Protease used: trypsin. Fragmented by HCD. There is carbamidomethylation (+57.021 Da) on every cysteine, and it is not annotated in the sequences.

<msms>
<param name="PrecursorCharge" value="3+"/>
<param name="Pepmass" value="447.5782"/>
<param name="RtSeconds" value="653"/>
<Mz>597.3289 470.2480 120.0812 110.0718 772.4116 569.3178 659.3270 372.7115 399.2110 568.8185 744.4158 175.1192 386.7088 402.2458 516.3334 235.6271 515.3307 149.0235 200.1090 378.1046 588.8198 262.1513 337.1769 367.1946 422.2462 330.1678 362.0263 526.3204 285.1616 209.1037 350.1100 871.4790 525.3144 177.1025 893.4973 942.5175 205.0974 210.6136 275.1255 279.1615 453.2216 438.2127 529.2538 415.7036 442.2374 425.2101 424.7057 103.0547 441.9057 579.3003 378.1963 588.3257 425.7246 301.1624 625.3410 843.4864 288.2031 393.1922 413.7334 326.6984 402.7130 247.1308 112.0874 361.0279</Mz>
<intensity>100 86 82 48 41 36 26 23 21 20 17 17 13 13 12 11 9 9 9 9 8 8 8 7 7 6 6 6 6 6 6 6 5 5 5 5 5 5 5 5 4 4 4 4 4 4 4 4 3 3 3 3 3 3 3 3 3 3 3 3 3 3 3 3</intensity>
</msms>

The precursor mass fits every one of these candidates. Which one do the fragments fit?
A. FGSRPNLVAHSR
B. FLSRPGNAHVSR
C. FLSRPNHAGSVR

Answer: A

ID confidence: almost certain
Fragment ions: 110.0718 -> immonium H, 112.0874 -> immonium R-17, 120.0812 -> immonium F, 175.1192 -> y1, 177.1025 -> a2, 200.1090 -> y3^2+, 205.0974 -> b2, 209.1037 -> internal AH, 235.6271 -> y4^2+, 262.1513 -> y2, 285.1616 -> y5^2+, 301.1624 -> internal GSR, 330.1678 -> b6^2+, 378.1963 -> b7-17^2+, 386.7088 -> b7^2+, 399.2110 -> y3, 441.9057 -> p-17^3+, 442.2374 -> p-17^3+ iso1, 453.2216 -> y4-17, 470.2480 -> y4, 568.8185 -> y10^2+, 569.3178 -> y5, 588.3257 -> y11-18^2+, 588.8198 -> y11-17^2+, 597.3289 -> y11^2+, 659.3270 -> b6, 744.4158 -> a7, 772.4116 -> b7, 843.4864 -> a8, 871.4790 -> b8, 893.4973 -> y8, 942.5175 -> b9